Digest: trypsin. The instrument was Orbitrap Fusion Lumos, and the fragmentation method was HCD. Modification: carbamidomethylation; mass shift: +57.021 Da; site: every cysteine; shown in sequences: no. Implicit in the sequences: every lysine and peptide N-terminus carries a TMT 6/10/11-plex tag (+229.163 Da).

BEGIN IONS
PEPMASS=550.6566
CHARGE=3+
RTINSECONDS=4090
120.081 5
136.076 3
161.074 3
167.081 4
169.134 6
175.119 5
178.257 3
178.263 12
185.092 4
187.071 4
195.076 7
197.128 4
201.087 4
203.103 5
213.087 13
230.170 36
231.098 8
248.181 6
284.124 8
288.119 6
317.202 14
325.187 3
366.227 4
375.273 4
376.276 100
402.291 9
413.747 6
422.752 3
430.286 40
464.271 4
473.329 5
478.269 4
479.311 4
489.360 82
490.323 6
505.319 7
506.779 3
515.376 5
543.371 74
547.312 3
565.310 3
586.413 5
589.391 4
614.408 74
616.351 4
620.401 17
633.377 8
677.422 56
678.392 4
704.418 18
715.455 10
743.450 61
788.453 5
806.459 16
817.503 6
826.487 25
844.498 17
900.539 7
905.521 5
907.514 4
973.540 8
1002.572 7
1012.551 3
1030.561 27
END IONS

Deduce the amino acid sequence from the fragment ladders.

Neutral precursor mass: 1648.948 Da, from m/z 550.6566 at charge 3+.

The y ions, taken from the C-terminus, build up from water plus a proton (19.018):
y1 376.276: +357.258 = K(+229.16)
y2 489.360: +113.084 = L/I
y3 620.401: +131.041 = M
y4 677.422: +57.021 = G
y5 806.459: +129.037 = E
y6 907.514: +101.055 = T
Subtracting the last y ion from MH+: 742.44 = a stretch that the mass alone does not identify

Stepping through the b ions from the N-terminus, beginning from a proton (1.007):
b1 317.202: +316.195 = S with the terminal +229.16
b2 430.286: +113.084 = L/I
b3 543.371: +113.085 = L/I
b4 614.408: +71.037 = A
b5 743.450: +129.042 = E
b6 844.498: +101.048 = T
b7 973.540: +129.042 = E
b8 1030.561: +57.021 = G
MH+ - H2O - last b ion: 601.38 = a stretch that the mass alone does not identify

SILAETEGMLK, calculated mass 1648.948 Da, is the peptide that was matched. The mass differences alone cannot distinguish L from I.

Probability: 99%
Fragment matches: 376.276 = y1; 489.360 = y2; 620.401 = y3; 677.422 = y4; 806.459 = y5; 907.514 = y6; 317.202 = b1; 430.286 = b2; 543.371 = b3; 614.408 = b4; 743.450 = b5; 844.498 = b6; 973.540 = b7; 1030.561 = b8; 788.453 = y5-H2O; 826.487 = b6-H2O; 1012.551 = b8-H2O; 402.291 = a2; 515.376 = a3; 586.413 = a4; 715.455 = a5; 1002.572 = a8; 187.071 = internal-EG; 201.087 = internal-AE; 203.103 = internal-ET-CO; 213.087 = internal-ET-H2O; 231.098 = internal-ET; 288.119 = internal-TEG; 230.170 = intact tag